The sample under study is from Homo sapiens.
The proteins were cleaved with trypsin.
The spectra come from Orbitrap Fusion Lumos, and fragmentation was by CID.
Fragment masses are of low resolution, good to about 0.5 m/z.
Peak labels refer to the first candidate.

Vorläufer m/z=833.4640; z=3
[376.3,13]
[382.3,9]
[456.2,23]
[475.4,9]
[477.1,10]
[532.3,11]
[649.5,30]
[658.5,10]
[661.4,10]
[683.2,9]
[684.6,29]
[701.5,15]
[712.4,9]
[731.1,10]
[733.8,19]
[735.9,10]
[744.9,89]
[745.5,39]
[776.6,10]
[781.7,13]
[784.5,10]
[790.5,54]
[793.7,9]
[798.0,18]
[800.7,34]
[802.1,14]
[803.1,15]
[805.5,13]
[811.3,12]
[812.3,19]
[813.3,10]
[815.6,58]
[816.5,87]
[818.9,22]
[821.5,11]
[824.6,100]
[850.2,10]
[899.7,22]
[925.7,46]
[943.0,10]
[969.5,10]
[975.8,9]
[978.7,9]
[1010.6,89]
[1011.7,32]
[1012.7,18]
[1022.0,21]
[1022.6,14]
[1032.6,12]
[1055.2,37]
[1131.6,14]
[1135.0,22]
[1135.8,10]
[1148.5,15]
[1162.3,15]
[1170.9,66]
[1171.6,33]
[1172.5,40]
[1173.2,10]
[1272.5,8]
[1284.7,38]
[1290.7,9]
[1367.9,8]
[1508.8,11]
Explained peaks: 1010.6 [y10], 744.9 [b10^2], 815.6 [b6-H2O], 925.7 [y16^2], 1055.2 [y19^2], 800.7 [y8], 649.5 [b4], 684.6 [y11^2], 456.2 [y4], 899.7 [b13^2], 798.0 [y13^2], 701.5 [y7], 1131.6 [b9], 805.5 [a6], 1032.6 [b8], 850.2 [b12^2], 784.5 [b11-H2O^2], 943.0 [b14^2], 978.7 [b15^2], 793.7 [b11^2], 1367.9 [y11]
What it could be:
  [TMT6plex]-C[Carbamidomethyl]SATPSAQVK[TMT6plex]PIVSASPPSR (99%)
Modifications: a TMT 6/10/11-plex tag on the N-terminus, carbamidomethylation on C1 and a TMT 6/10/11-plex tag on K10
Molecular formula: C102[13C]8H186N28[15N]2O33S
Error: -1.1 ppm
Share of listed intensity explained: 39%
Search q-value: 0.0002
Protein: RNA-binding protein 33 (RBM33, Q96EV2)
Observed mass: 2497.370 Da